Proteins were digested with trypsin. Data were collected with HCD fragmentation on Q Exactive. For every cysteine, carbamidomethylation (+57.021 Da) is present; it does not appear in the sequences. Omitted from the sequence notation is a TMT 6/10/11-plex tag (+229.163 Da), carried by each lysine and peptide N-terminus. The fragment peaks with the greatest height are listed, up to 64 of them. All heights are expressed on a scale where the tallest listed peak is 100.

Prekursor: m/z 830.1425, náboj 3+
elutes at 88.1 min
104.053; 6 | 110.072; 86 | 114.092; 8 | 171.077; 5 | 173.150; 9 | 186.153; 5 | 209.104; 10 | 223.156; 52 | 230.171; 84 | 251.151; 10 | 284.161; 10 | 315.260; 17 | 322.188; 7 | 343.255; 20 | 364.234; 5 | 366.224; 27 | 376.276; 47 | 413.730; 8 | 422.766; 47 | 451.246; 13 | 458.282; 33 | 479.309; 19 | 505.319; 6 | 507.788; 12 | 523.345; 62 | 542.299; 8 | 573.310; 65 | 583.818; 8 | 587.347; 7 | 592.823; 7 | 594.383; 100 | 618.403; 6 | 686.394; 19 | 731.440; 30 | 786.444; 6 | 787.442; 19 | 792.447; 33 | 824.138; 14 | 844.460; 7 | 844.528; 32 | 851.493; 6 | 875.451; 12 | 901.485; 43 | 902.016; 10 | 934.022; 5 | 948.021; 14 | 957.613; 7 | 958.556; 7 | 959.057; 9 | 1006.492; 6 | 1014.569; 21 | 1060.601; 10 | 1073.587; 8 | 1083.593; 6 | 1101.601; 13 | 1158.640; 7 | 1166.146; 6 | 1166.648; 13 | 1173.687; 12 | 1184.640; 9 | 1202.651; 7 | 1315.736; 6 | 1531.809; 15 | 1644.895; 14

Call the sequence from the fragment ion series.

The precursor appears at m/z 830.1425 with charge 3+; its neutral mass is 2487.406 Da.

We read the y series from the C-terminus, starting from water plus a proton (19.018):
y(n) 844.528: +825.510 = a gap, not read here
y(n) 957.613: +113.085 = L/I
y(n) 1173.687: +216.074 = a gap consistent with D + T, or E + S
Final y -> MH+: 1314.73 = a gap, not read here

b series, read from the N-terminus, starting from a proton (1.007):
b1 343.255: +342.248 = L/I with the terminal +229.16
b2 458.282: +115.027 = D
b3 573.310: +115.028 = D
b4 686.394: +113.084 = L/I
b5 787.442: +101.048 = T
b6 844.460: +57.018 = G
b7 901.485: +57.025 = G
b8 1014.569: +113.084 = L/I
b9 1101.601: +87.032 = S
b10 1202.651: +101.050 = T
b11 1315.736: +113.085 = L/I
b13 1531.809: +216.073 = a gap consistent with D + T, or E + S
b14 1644.895: +113.086 = L/I
(MH+ - H2O) less the final b ion: 825.51 = a gap, not read here

From these steps alone: LDDLTGGLSTL{216.073}L{825.510}. Each L may be isoleucine.

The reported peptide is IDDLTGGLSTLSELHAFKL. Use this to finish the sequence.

The gap of 216.073 is SE, calculated 216.075.
The gap of 825.510 is HAFK[+229.1629]L, calculated 825.506.
Calculated mass 2487.399 Da; observed 2487.406 Da.

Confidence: secure, 99%
Explained peaks: imm. H 110.072; y1-H2O+ 114.092; int HA 209.104; int LH-CO 223.156; whole tag 230.171; int LH 251.151; a1+ 315.260; int LHA 322.188; b1+ 343.255; y5++ 422.766; b2+ 458.282; y6++ 479.309; b3+ 573.310; y8++ 587.347; b4+ 686.394; b5+ 787.442; parent-H2O+++ 824.138; b6+ 844.460; y5+ 844.528; y14++ 851.493; b7+ 901.485; y15++ 902.016; y6+ 957.613; y16++ 958.556; y16++ isotope 959.057; b8+ 1014.569; y18++ 1073.587; b9-H2O+ 1083.593; b9+ 1101.601; y8+ 1173.687; b10-H2O+ 1184.640; b10+ 1202.651; b11+ 1315.736; b13+ 1531.809; b14+ 1644.895